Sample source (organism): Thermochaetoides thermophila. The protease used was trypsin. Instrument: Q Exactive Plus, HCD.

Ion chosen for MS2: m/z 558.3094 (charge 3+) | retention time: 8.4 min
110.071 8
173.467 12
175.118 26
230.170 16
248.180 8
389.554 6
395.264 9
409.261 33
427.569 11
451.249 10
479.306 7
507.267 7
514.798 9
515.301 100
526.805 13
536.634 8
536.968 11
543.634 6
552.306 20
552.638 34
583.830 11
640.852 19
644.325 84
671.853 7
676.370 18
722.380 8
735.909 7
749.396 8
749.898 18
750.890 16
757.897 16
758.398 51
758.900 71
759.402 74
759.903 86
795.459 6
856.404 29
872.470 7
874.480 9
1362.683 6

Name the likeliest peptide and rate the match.
1. (tmt)-TK(tmt)EPDHNAFR 99%

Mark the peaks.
[(110.071, "imm(H)"), (175.118, "y1"), (230.170, "intact tag"), (409.261, "b3^2+"), (507.267, "y4"), (515.301, "b5^2+"), (552.306, "prec-H2O^3+"), (552.638, "prec-NH3^3+"), (583.830, "b6^2+"), (640.852, "b7^2+"), (644.325, "y5"), (671.853, "y9^2+"), (676.370, "b8^2+"), (749.898, "b9^2+"), (856.404, "y7")]

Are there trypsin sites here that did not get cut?
1, on the C-terminal side of K2.

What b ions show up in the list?
b3, b5, b6, b7, b8 and b9.

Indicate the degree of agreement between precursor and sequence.
Using the theoretical m/z of 558.3106, one obtains an error of -2.1 ppm.